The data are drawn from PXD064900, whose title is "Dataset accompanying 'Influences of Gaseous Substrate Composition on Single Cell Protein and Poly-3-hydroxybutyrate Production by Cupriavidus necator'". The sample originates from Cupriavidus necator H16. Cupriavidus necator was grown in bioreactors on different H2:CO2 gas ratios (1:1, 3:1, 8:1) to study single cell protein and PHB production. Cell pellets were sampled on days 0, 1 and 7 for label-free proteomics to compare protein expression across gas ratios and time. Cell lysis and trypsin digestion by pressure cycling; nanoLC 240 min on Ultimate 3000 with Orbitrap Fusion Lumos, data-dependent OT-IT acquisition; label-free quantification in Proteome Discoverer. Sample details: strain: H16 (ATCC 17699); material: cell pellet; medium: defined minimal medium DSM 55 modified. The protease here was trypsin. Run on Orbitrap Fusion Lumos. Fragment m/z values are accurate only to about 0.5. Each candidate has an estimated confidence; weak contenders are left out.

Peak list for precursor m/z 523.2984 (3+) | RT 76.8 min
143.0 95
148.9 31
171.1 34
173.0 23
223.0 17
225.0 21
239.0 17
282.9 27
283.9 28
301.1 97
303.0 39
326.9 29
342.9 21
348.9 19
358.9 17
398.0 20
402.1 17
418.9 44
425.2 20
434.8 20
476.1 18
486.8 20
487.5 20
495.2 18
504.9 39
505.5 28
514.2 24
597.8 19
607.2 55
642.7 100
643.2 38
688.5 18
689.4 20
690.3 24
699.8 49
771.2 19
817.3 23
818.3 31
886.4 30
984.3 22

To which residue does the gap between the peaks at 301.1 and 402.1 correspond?
Delta = 101.0; match: threonine (T) (residue mass 101.0).

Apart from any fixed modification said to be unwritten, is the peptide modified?
None.

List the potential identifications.
GLLANNVDKLQTPGK (very high, 99%)

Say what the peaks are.
y12²⁺ (642.7), y3 (301.1), a2 (143.0), y11²⁺ (607.2), y13²⁺ (699.8), y6 (643.2), b2 (171.1), y8 (886.4), y13-H2O²⁺ (690.3), y8-H2O²⁺ (434.8), y7 (771.2), y4 (402.1)

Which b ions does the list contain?
b2.